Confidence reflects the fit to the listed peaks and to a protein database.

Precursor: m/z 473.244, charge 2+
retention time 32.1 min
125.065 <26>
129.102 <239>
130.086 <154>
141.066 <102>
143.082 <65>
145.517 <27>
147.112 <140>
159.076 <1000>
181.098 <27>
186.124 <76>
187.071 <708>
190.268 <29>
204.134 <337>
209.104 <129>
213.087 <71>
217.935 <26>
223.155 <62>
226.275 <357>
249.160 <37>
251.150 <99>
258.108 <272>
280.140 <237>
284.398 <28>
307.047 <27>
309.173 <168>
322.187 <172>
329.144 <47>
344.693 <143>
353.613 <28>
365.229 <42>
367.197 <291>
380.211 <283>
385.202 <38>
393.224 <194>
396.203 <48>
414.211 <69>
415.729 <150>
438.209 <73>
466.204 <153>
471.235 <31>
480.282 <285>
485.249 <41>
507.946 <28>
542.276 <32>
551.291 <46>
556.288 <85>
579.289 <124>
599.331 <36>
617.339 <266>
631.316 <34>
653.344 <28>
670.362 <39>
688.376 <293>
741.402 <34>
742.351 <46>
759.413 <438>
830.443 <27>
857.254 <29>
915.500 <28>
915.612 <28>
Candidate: DAAAHLYGK
Assignment confidence: confident, 99%
Modified residues: none
Molecular formula: C42H64N12O13
Theoretical neutral mass: 944.4716 Da
Intensity explained: 84%
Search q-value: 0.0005
Measured neutral mass: 944.473 Da
Residues whose order the peaks leave open: none
Annotation: {"129.10": "y1-H2O", "130.09": "y1-NH3", "143.08": "int AA", "147.11": "y1", "159.08": "a2", "186.12": "y2-H2O", "187.07": "b2", "204.13": "y2", "209.10": "int AH", "223.16": "int HL-CO", "251.15": "int HL", "258.11": "b3", "280.14": "int AAH", "309.17": "y5++", "322.19": "int AHL", "329.14": "b4", "344.69": "y6++", "367.20": "y3", "380.21": "y7++", "393.22": "int AAHL", "414.21": "int HLY", "415.73": "y8++", "438.21": "a5", "466.20": "b5", "471.24": "int HLYG", "480.28": "y4", "485.25": "int AHLY", "551.29": "a6", "579.29": "b6", "617.34": "y5", "688.38": "y6", "742.35": "b7", "759.41": "y7", "830.44": "y8"}

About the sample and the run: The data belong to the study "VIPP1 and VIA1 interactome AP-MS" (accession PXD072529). Species in the dataset: Synechocystis sp. PCC 6803 and Chlamydomonas reinhardtii. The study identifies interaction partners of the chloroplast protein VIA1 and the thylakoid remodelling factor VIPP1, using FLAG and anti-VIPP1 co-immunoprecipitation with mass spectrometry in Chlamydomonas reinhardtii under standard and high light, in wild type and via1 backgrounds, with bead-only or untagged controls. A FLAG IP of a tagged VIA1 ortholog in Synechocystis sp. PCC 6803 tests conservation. Experimental condition: extract: co-immunoprecipitation eluate, in-gel trypsin digest. Cleaved with trypsin. For these spectra the fragmentation method was HCD.